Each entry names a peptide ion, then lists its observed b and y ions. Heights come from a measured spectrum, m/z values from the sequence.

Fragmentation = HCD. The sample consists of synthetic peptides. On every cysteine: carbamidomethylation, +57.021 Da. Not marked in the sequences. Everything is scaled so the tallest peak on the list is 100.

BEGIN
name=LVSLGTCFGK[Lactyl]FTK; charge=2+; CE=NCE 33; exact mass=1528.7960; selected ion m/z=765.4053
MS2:
147.113;24 (y1)
213.160;100 (b2)
248.160;21 (y2)
300.192;67 (b3)
395.229;38 (y3)
595.345;23 (y4)
652.366;70 (y5)
799.435;48 (y6)
1117.535;31 (y9)
END

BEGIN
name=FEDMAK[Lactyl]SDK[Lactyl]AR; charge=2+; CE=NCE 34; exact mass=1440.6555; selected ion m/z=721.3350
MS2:
175.119;30 (y1)
246.156;9 (y2)
277.118;35 (b2)
392.145;82 (b3)
424.727;4 (y6(2+))
446.272;38 (y3)
460.246;3 (y7(2+))
523.186;2 (b4)
525.766;1 (y8(2+))
561.299;21 (y4)
594.223;3 (b5)
648.331;100 (y5)
848.447;91 (y6)
919.484;98 (y7)
1050.525;41 (y8)
1165.552;93 (y9)
1294.594;12 (y10)
END

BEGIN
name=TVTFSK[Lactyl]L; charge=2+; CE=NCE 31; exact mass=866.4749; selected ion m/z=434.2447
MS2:
132.102;100 (y1)
201.123;86 (b2)
302.171;40 (b3)
332.218;43 (y2)
419.250;28 (y3)
449.239;6 (b4)
536.271;24 (b5)
566.318;4 (y4)
667.366;23 (y5)
736.388;5 (b6)
END

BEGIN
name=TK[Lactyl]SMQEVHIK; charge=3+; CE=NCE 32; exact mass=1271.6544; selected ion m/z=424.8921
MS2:
147.113;100 (y1)
248.666;2 (y4(2+))
260.197;36 (y2)
260.625;4 (b4(2+))
302.171;23 (b2)
313.187;6 (y5(2+))
377.216;8 (y6(2+))
389.176;6 (b6(2+))
389.203;14 (b3)
397.256;14 (y3)
442.737;11 (y7(2+))
486.253;6 (y8(2+))
496.324;6 (y4)
520.244;37 (b4)
586.311;1 (y9(2+))
625.367;6 (y5)
648.302;2 (b5)
753.425;8 (y6)
END

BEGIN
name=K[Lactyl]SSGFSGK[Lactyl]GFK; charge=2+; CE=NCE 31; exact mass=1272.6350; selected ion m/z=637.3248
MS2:
147.113;68 (y1)
288.155;52 (b2)
294.181;24 (y2)
348.190;10 (y6(2+))
351.203;33 (y3)
375.187;53 (b3)
432.209;7 (b4)
462.227;6 (b8(2+))
537.267;9 (y10(2+))
551.319;13 (y4)
579.277;5 (b5)
608.340;15 (y5)
666.309;7 (b6)
695.372;37 (y6)
842.441;14 (y7)
899.462;32 (y8)
923.447;4 (b8)
980.468;1 (b9)
986.494;100 (y9)
1073.526;71 (y10)
END

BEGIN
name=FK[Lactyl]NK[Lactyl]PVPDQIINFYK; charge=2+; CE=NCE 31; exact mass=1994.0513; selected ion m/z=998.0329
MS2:
147.113;13 (y1)
310.176;22 (y2)
348.192;87 (b2)
457.245;11 (y3)
462.235;72 (b3)
569.301;3 (y9(2+))
571.287;40 (y4)
662.351;80 (b4)
684.372;22 (y5)
759.404;3 (b5)
767.419;2 (y12(2+))
797.456;5 (y6)
858.472;12 (b6)
924.980;1 (b14(2+))
925.514;11 (y7)
1040.541;5 (y8)
1137.594;81 (y9)
1198.610;1 (b9)
1236.662;6 (y10)
1333.715;100 (y11)
1533.831;8 (y12)
1538.821;1 (b12)
1647.874;6 (y13)
1685.890;1 (b13)
END

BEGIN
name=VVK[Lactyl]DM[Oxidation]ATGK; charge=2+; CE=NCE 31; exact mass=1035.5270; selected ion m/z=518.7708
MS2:
147.113;5 (y1)
199.144;42 (b2)
204.134;14 (y2)
305.182;10 (y3)
376.219;10 (y4)
399.260;9 (b3)
417.207;1 (b7(2+))
419.702;30 (y7(2+))
445.718;1 (b8(2+))
469.237;39 (y8(2+))
514.287;3 (b4)
523.254;16 (y5)
638.281;46 (y6)
661.323;1 (b5)
732.360;1 (b6)
833.407;1 (b7)
838.398;100 (y7)
937.466;19 (y8)
END

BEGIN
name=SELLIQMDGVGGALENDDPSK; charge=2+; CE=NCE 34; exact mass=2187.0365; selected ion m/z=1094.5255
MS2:
147.113;36 (y1)
217.082;93 (b2)
234.145;11 (y2)
330.166;100 (b3)
331.198;56 (y3)
443.250;32 (b4)
675.294;13 (y6)
1258.591;24 (y13)
END